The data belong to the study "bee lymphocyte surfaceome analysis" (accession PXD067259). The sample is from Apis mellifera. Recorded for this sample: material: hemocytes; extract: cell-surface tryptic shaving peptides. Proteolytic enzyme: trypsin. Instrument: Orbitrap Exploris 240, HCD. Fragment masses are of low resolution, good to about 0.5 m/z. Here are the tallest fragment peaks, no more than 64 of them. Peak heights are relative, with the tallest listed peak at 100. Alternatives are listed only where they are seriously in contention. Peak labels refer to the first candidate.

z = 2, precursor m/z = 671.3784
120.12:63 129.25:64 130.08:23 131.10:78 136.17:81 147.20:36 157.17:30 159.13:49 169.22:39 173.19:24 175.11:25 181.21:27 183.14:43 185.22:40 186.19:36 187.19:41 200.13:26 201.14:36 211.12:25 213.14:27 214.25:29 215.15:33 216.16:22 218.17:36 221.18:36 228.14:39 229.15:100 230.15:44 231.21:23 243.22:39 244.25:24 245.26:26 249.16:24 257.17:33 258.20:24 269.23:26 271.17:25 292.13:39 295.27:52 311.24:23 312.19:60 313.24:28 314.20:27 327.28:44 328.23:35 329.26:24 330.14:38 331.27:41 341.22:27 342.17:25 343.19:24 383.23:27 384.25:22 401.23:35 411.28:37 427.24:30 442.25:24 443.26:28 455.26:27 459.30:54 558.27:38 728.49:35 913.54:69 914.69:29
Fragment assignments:
| m/z | ion |
|---|---|
| 147.20 | y1+ +K |
| 218.17 | y2+ +A |
| 331.27 | y3+ +L |
| 459.30 | y4+ +Q |
| 558.27 | y5+ +V |
| 728.49 | y7+ +AV |
| 913.54 | y9+ +GQ |
| 159.13 | b2+ +SA |
| 330.14 | b5+ +GGG |
| 200.13 | y2-H2O+ |
| 442.25 | y4-NH3+ |
| 131.10 | a2+ |
| 914.69 | y9+ 13C |
ID: SAGGGVGQAVVQLAK, 0.99
Elemental formula: C57H100N18O19
Explained intensity: 24%
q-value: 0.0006
Protein: Synaptic vesicle membrane protein VAT-1 homolog-like isoform X1 (409207, A0A7M7H0J4)
Residues: 211-225
Organism: Apis mellifera
Measured neutral mass: 1340.742 Da